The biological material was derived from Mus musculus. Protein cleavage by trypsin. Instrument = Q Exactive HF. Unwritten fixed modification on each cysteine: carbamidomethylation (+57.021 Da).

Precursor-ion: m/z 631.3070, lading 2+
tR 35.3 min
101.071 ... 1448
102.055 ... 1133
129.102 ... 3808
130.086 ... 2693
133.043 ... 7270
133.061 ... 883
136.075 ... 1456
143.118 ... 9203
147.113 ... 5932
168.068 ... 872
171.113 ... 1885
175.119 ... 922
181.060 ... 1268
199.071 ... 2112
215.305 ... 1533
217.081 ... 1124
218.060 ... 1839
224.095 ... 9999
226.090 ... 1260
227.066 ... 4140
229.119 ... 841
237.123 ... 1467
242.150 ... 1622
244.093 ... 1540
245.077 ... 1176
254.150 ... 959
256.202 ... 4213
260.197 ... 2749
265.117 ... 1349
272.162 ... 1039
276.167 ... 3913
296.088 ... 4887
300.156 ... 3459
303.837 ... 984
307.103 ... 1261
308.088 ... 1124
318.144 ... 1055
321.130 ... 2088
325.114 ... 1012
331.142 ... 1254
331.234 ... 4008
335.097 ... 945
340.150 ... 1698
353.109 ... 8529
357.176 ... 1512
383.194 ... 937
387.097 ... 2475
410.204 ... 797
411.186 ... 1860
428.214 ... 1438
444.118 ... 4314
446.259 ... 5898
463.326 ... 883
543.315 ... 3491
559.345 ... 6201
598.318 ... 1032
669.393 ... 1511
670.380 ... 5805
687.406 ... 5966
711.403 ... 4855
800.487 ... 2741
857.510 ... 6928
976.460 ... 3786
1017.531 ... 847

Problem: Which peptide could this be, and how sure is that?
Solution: EDCGLQLDALK
Probability: 99%

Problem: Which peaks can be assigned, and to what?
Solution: 133.043 is imm C(cam), 857.510 is y8, 559.345 is y5, 687.406 is y6, 147.113 is y1, 446.259 is y4, 670.380 is y6-17, 444.118 is b4-18, 227.066 is b2-18, 331.234 is y3, 129.102 is y1-18, 300.156 is internal LDA, 260.197 is y2, 800.487 is y7, 130.086 is y1-17, 387.097 is b3-18, 357.176 is internal QLD, 669.393 is y6-18, 101.071 is imm Q, 428.214 is internal QLDA, 331.142 is internal CGL, 245.077 is b2, 102.055 is a1, 217.081 is a2, 1017.531 is y9